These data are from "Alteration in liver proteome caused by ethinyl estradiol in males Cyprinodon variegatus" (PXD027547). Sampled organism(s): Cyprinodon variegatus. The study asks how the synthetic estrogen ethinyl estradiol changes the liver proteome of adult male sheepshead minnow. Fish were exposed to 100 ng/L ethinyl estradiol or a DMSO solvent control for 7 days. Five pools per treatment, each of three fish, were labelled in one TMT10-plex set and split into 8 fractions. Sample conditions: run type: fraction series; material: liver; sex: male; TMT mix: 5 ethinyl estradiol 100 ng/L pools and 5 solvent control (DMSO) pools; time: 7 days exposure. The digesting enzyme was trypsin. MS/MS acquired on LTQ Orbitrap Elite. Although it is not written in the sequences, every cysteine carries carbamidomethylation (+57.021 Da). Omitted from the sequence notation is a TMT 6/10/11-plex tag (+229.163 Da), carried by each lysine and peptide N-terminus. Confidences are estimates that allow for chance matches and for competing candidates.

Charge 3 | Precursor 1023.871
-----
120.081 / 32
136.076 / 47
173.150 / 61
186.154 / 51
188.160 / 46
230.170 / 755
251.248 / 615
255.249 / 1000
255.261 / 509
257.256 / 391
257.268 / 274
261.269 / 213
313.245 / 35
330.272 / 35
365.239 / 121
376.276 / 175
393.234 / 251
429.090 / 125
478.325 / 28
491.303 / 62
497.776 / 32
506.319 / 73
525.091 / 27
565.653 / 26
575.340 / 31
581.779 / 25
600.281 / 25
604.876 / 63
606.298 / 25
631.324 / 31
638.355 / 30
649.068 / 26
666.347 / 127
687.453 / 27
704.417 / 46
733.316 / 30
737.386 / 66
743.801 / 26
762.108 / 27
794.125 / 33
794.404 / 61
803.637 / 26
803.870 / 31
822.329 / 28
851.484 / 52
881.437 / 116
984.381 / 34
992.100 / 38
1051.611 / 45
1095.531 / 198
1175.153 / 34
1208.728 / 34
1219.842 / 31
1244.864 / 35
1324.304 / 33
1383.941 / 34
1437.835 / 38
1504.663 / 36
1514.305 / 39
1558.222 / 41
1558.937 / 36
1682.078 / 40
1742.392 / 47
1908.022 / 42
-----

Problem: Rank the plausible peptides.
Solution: YLCAGSVDFYNNLDKFNVDK, secure, 99%

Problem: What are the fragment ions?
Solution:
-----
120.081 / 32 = imm. F
136.076 / 47 = imm. Y
173.150 / 61 = none
186.154 / 51 = none
188.160 / 46 = none
230.170 / 755 = cleaved tag
251.248 / 615 = none
255.249 / 1000 = none
255.261 / 509 = none
257.256 / 391 = none
257.268 / 274 = none
261.269 / 213 = none
313.245 / 35 = none
330.272 / 35 = none
365.239 / 121 = a1
376.276 / 175 = y1
393.234 / 251 = b1
429.090 / 125 = none
478.325 / 28 = a2
491.303 / 62 = y2
497.776 / 32 = none
506.319 / 73 = b2
525.091 / 27 = none
565.653 / 26 = none
575.340 / 31 = none
581.779 / 25 = none
600.281 / 25 = none
604.876 / 63 = y6++
606.298 / 25 = none
631.324 / 31 = none
638.355 / 30 = a3
649.068 / 26 = none
666.347 / 127 = b3
687.453 / 27 = none
704.417 / 46 = y4
733.316 / 30 = none
737.386 / 66 = b4
743.801 / 26 = none
762.108 / 27 = none
794.125 / 33 = none
794.404 / 61 = b5
803.637 / 26 = none
803.870 / 31 = none
822.329 / 28 = none
851.484 / 52 = y5
881.437 / 116 = b6
984.381 / 34 = none
992.100 / 38 = none
1051.611 / 45 = none
1095.531 / 198 = b8
1175.153 / 34 = none
1208.728 / 34 = y6
1219.842 / 31 = none
1244.864 / 35 = none
1324.304 / 33 = none
1383.941 / 34 = none
1437.835 / 38 = none
1504.663 / 36 = none
1514.305 / 39 = none
1558.222 / 41 = none
1558.937 / 36 = none
1682.078 / 40 = none
1742.392 / 47 = none
1908.022 / 42 = none
-----